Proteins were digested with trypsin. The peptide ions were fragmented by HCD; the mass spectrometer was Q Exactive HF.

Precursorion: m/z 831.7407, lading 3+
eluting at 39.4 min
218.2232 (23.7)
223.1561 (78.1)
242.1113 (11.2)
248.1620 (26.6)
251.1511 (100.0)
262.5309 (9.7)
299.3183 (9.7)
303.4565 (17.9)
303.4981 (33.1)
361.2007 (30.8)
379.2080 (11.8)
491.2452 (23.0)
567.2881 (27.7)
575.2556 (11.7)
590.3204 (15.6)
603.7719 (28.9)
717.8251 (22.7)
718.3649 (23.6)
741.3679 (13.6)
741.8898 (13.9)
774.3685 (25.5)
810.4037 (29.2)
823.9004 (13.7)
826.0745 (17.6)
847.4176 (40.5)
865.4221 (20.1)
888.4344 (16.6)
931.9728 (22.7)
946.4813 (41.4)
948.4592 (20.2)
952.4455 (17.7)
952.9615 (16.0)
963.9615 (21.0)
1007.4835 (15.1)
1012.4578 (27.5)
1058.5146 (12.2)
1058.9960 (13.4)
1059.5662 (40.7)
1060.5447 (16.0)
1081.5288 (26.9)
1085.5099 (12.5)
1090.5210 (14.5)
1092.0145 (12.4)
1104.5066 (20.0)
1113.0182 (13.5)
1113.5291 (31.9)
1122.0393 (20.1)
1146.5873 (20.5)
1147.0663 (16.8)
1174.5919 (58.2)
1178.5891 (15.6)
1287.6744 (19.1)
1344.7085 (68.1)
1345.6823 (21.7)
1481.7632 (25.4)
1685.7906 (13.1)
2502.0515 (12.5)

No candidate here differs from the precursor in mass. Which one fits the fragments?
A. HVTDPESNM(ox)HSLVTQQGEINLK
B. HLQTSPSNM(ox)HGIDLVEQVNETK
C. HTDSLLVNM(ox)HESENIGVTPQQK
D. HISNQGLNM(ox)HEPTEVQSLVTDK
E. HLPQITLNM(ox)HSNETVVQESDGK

Result: B, HLQTSPSNM(ox)HGIDLVEQVNETK. b and y ion matches: 1 for A, 28 for B, 2 for C, 5 for D and 3 for E.

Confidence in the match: 99%
Fragment assignments: 223.1561 is a2, 248.1620 is y2, 251.1511 is b2, 361.2007 is b3-H2O, 379.2080 is b3, 491.2452 is y4, 567.2881 is b5, 575.2556 is b10²⁺, 590.3204 is y5, 603.7719 is b11²⁺, 717.8251 is b13²⁺, 718.3649 is y6, 774.3685 is b14²⁺, 810.4037 is precursor-CH4SO³⁺, 823.9004 is b15²⁺, 826.0745 is precursor-NH3³⁺, 847.4176 is y7, 865.4221 is b8, 888.4344 is b16²⁺, 931.9728 is y17-CH4SO²⁺, 946.4813 is y8, 948.4592 is b9-CH4SO, 952.4455 is b17²⁺, 963.9615 is y17²⁺, 1007.4835 is y18²⁺, 1012.4578 is b9, 1058.9960 is b19²⁺, 1059.5662 is y9, 1085.5099 is b10-CH4SO, 1113.0182 is y20-H2O²⁺, 1113.5291 is y20-NH3²⁺, 1122.0393 is y20²⁺, 1174.5919 is y10, 1178.5891 is y21²⁺, 1287.6744 is y11, 1344.7085 is y12, 1481.7632 is y13